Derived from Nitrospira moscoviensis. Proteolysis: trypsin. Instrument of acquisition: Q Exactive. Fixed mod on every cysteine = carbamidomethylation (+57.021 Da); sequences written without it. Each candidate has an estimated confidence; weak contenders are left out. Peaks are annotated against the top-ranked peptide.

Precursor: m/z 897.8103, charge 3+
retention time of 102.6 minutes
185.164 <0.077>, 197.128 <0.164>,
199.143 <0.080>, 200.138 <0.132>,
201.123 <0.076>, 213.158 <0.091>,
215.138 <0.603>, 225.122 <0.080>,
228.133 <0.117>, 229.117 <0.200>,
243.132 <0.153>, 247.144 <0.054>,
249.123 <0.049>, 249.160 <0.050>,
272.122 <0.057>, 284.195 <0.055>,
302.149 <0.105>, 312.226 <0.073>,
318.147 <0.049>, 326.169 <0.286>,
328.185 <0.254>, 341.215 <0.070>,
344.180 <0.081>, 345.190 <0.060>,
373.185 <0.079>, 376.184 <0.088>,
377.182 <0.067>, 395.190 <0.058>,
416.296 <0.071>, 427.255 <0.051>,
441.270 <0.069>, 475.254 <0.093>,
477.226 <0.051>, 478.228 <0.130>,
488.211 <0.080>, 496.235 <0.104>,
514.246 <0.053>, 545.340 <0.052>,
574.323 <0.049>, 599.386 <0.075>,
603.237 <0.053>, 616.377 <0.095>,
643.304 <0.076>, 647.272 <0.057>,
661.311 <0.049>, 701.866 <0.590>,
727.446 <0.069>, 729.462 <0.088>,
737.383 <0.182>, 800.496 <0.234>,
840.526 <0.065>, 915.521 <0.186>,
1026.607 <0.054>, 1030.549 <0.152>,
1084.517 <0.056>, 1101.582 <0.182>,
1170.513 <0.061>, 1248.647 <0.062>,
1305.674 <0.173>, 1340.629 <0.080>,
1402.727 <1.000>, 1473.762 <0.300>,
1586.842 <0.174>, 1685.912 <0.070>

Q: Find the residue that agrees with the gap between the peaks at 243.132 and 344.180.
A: The gap equals 101.048 and corresponds to threonine (T), which has a residue mass of 101.048.

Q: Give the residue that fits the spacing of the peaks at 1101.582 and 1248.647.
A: The gap amounts to 147.065; the matching residue is phenylalanine (F) at residue mass 147.068.

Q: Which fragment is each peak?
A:
416.296,y3
545.340,y4
616.377,y5
729.462,y6
800.496,y7
915.521,y8
1030.549,y9
1101.582,y10
1248.647,y11
1305.674,y12
1402.727,y13
701.866,y13(2+)
1473.762,y14
737.383,y14(2+)
1586.842,y15
1685.912,y16
243.132,b2
344.180,b3
200.138,y3-NH3(2+)
225.122,b2-H2O
326.169,b3-H2O
514.246,b5-H2O
661.311,b6-H2O
215.138,a2
185.164,int VI-CO
199.143,int VV
201.123,int VE-CO
213.158,int VI
229.117,int VE
247.144,int FV
249.123,int TF
284.195,int VIA
302.149,int PGF
312.226,int VVI
328.185,int VEV
373.185,int APGF
376.184,int FVE
427.255,int VEVV
441.270,int EVVI
475.254,int FVEV
488.211,int PGFAD
603.237,int PGFADD

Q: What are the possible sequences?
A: EITSTFVEVVIAPGFADDALAELKR
Confidence: 99%

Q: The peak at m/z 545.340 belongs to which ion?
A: Identity of m/z 545.340: y4 - the last 4 residues (ELKR), charge 1+.

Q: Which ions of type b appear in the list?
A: b2 and b3.

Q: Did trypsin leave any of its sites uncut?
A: 1 missed, following K24.

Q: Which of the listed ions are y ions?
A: y3, y4, y5, y6, y7, y8, y9, y10, y11, y12, y13, y14, y15 and y16.